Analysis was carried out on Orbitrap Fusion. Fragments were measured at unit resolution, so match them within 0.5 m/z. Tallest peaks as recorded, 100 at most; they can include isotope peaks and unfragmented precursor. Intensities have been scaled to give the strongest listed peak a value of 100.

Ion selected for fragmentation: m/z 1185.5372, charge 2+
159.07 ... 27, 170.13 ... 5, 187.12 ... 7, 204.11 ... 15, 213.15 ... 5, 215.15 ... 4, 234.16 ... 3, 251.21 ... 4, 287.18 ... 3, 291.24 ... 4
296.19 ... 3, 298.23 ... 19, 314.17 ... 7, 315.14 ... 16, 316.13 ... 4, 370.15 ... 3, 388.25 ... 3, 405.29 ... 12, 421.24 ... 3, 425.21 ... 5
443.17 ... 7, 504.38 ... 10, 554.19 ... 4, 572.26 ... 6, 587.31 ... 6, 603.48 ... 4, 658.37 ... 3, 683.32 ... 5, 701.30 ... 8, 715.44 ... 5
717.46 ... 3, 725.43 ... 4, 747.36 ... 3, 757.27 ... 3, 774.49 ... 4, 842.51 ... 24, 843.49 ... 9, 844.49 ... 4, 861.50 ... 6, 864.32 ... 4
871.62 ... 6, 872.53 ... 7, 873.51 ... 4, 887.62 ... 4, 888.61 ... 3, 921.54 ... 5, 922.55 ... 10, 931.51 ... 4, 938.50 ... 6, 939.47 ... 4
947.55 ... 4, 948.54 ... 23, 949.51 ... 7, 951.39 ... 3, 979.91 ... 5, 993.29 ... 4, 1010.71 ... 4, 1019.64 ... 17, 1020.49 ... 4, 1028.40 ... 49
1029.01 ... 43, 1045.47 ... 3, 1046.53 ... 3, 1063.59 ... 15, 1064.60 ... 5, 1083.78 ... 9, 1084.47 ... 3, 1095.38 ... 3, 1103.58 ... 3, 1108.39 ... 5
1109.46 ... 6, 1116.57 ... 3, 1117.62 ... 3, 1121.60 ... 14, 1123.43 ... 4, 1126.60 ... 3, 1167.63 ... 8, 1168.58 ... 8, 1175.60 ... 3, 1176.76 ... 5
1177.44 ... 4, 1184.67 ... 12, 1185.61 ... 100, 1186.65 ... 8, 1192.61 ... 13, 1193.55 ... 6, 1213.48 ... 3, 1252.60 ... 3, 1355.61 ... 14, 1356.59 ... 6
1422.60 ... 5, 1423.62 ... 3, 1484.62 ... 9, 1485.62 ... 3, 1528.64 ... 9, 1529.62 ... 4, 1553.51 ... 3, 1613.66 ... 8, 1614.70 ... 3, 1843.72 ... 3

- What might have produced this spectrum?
  - WQPDTEEEYEDSSGNVVNK[+8.0142]K[+8.0142] 99%

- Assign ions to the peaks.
  a(2) at 287.18; y(2) at 291.24; b(2)-NH3 at 298.23; b(2) at 315.14; y(3)-NH3 at 388.25; y(3) at 405.29; y(4) at 504.38; y(5) at 603.48; y(6) at 717.46; b(6) at 757.27; y(7) at 774.49; y(8) at 861.50; y(16)(2+) at 922.55; y(9)-NH3 at 931.51; y(9) at 948.54; y(9) M+1 at 949.51; y(17)(2+) at 979.91; y(18)-H2O(2+) at 1019.64; y(18)(2+) at 1028.40; y(10)-H2O at 1045.47; y(10) at 1063.59; y(10) M+1 at 1064.60; y(11)-NH3 at 1175.60; parent-H2O(2+) at 1176.76; y(11) at 1192.61; y(11) M+1 at 1193.55; y(12) at 1355.61; y(12) M+1 at 1356.59; b(11) at 1422.60; b(11) M+1 at 1423.62; y(13) at 1484.62; y(13) M+1 at 1485.62; y(14) at 1613.66; y(14) M+1 at 1614.70; y(16) at 1843.72

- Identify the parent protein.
  Splicing factor 3A subunit 3 (SF3A3, Q12874), residues 471 to 490.